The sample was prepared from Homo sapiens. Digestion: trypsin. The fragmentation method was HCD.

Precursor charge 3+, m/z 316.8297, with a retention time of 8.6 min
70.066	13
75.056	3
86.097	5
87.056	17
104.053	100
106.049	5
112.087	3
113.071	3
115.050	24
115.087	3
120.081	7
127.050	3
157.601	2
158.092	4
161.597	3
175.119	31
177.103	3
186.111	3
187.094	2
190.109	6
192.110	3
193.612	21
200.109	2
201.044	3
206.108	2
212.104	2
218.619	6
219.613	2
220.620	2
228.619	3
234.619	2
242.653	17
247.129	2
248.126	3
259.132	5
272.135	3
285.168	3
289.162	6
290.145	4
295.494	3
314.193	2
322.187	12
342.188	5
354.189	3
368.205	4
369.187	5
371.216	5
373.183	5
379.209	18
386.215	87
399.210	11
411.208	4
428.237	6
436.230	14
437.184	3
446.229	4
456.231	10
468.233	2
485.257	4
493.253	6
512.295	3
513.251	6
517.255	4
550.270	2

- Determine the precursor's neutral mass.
  A neutral mass of 947.467 Da follows from (m/z − 1.00728) × 3.

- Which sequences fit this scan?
  GGR[+14.0157]GGGGGGFR
Assignment confidence: firm

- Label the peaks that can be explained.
  y1 175.119, y2 322.187, y2++ 161.597, y3 379.209, y3++ 190.109, y4 436.230, y4++ 218.619, y5 493.253, y5++ 247.129, y6 550.270, y10++ 446.229, b2 115.050, b3 285.168, b4 342.188, b5 399.210, b5++ 200.109, b6 456.231, b6++ 228.619, b7 513.251, y1-NH3 158.092, b6-H2O++ 219.613, b7-H2O++ 248.126, a2 87.056, a4 314.193, a5 371.216, a6 428.237, a7 485.257, imm R-NH3 112.087, imm F 120.081